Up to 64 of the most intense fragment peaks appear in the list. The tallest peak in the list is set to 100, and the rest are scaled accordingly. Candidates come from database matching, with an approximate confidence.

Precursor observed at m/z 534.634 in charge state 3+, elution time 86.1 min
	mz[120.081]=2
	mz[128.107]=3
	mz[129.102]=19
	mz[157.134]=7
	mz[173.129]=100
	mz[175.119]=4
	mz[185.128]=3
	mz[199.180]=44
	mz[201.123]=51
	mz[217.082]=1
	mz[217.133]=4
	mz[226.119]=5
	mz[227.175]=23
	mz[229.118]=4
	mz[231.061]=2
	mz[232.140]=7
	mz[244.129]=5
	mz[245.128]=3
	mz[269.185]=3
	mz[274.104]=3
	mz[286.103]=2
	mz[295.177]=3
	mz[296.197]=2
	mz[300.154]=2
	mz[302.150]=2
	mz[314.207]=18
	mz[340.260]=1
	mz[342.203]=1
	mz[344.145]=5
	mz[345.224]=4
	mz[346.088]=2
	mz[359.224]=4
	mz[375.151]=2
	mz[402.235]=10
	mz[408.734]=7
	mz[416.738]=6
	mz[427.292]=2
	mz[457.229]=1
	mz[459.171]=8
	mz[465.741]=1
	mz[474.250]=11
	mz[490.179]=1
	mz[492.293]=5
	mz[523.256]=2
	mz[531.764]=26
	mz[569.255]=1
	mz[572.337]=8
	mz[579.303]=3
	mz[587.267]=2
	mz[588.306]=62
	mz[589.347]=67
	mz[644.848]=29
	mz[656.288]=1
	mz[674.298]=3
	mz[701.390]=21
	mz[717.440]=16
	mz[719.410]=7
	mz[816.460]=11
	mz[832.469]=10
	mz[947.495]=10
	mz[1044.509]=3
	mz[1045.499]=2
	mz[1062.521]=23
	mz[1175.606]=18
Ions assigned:
immonium F	120.081
a2	173.129
y1	175.119
int. LL-28	199.180
b2	201.123
int. PF-28	217.133
int. LL	227.175
int. LD	229.118
int. DD	231.061
y2	232.140
int. DK	244.129
int. PF	245.128
y5(2+)	295.177
b3-18	296.197
b3	314.207
int. LLI	340.260
int. ILD	342.203
int. LDD	344.145
y3	345.224
int. DDD	346.088
y6(2+)	359.224
y7(2+)	416.738
b4	427.292
int. ILDD	457.229
int. LDDD	459.171
y8-17(2+)	465.741
y8(2+)	474.250
y4	492.293
y9-17(2+)	523.256
y9(2+)	531.764
y10-18(2+)	579.303
y10(2+)	588.306
y5	589.347
y11(2+)	644.848
y12(2+)	701.390
y6	717.440
y7	832.469
y8	947.495
y9-18	1044.509
y9-17	1045.499
y9	1062.521
y10	1175.606
Top candidate: SLLILDDDKPFLGR - very high, 99%
Calculated mass: 1600.8825 Da | Bond coverage: 12 of 13 | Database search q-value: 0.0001 | Neutral mass: 1600.880 Da | Residues whose order the peaks leave open: S1-L2
Likely interfering peptide: ALDTSADIPFGLPSAK/3 at m/z 534.95, with b2 185.128, b3 300.154, y4 402.235, y6 572.337, b7 674.298, y7 719.410, y8 816.460

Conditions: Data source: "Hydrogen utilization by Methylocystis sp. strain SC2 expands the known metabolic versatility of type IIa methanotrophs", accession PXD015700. The sample is from Methylocystis hydrogenophila. Cleaved with trypsin. Spectrometer: Q Exactive.